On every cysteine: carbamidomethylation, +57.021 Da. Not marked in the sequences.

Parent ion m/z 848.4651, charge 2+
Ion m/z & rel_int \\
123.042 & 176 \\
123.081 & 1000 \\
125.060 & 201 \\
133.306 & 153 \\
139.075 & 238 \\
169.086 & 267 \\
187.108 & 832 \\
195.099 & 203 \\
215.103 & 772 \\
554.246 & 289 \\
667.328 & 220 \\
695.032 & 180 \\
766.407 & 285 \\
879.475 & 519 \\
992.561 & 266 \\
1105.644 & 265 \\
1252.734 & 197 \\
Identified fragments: y4 = 554.25, y5 +L = 667.33, y6 +V = 766.41, y7 +L = 879.48, y8 +L = 992.56, y9 +L = 1105.64, y10 +F = 1252.73, b2 +DV = 215.10, a2 = 187.11
Possible identities:
* DVAGTFLLLVLDYEK (0.99)
Modifications: none; Elemental formula: C80H126N16O24; Theoretical neutral mass: 1694.9131 Da; Error: +1.5 ppm; Taxon: Chlamydomonas reinhardtii; Precursor neutral mass: 1694.916 Da; Order not fixed by the main ion series: D1-V2, A3-T5, D12-K15

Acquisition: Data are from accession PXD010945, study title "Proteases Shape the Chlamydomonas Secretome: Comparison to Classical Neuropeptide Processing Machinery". Sample organism: Chlamydomonas reinhardtii. Sample conditions: material: soluble secretome of mating gametes; extract: SDS-PAGE gel slice, tryptic digest. Proteins were proteolysed with trypsin. Instrument = Orbitrap Fusion.